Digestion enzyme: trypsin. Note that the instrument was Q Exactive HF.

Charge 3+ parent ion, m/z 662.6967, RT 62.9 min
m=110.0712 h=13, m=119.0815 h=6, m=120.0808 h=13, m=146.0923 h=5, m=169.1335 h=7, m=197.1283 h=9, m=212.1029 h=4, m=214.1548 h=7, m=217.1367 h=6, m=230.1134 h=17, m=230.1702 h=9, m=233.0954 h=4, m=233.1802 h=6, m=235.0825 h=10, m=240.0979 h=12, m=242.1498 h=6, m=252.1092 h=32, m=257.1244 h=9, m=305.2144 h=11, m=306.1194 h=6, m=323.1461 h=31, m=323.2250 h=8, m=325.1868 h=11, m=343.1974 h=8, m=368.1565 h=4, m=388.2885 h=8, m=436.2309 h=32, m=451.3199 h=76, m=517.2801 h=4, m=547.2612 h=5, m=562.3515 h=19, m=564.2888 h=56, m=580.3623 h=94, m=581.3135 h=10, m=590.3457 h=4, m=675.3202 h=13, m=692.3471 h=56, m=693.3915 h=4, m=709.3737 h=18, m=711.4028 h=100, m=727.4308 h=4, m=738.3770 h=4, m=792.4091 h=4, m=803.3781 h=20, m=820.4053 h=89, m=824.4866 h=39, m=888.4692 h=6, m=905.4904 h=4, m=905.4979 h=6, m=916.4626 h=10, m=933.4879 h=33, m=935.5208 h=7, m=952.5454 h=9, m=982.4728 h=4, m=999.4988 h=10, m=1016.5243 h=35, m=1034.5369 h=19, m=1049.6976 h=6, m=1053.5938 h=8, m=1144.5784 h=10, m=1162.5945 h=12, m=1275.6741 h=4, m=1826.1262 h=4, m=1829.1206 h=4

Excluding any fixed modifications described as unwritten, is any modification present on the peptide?
Yes. Reportable: a TMTpro tag on K14.

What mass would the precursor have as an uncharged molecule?
Applying (m/z − 1.00728) × 3 yields 1985.068 Da.

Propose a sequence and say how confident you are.
NHALQQQLTQLMEK[TMTpro]
Chance of being right: 99%

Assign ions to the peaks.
[(110.0712, "H immonium"), (212.1029, "int(TQ-H2O)"), (214.1548, "int(LQ-CO)"), (230.1134, "int(TQ)"), (235.0825, "b2-NH3"), (242.1498, "int(LQ)"), (252.1092, "b2"), (257.1244, "int(QQ)"), (305.2144, "tag ion"), (306.1194, "b3-NH3"), (323.1461, "b3"), (325.1868, "int(QLT-H2O)"), (343.1974, "int(QLT)"), (436.2309, "b4"), (451.3199, "y1"), (547.2612, "b5-NH3"), (562.3515, "y2-H2O"), (564.2888, "b5"), (580.3623, "y2"), (675.3202, "b6-NH3"), (692.3471, "b6"), (693.3915, "y3-H2O"), (711.4028, "y3"), (792.4091, "a7"), (803.3781, "b7-NH3"), (820.4053, "b7"), (824.4866, "y4"), (905.4979, "a8"), (916.4626, "b8-NH3"), (933.4879, "b8"), (935.5208, "y5-NH3"), (952.5454, "y5"), (1016.5243, "b9-H2O"), (1034.5369, "b9"), (1053.5938, "y6"), (1144.5784, "b10-H2O"), (1162.5945, "b10"), (1275.6741, "b11")]

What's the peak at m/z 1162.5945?
The peak at m/z 1162.5945 comes from b10, that is, the first 10 residues (NHALQQQLTQ), charge 1+.

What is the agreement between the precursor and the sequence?
A theoretical m/z of 662.6969 puts the error at -0.3 ppm.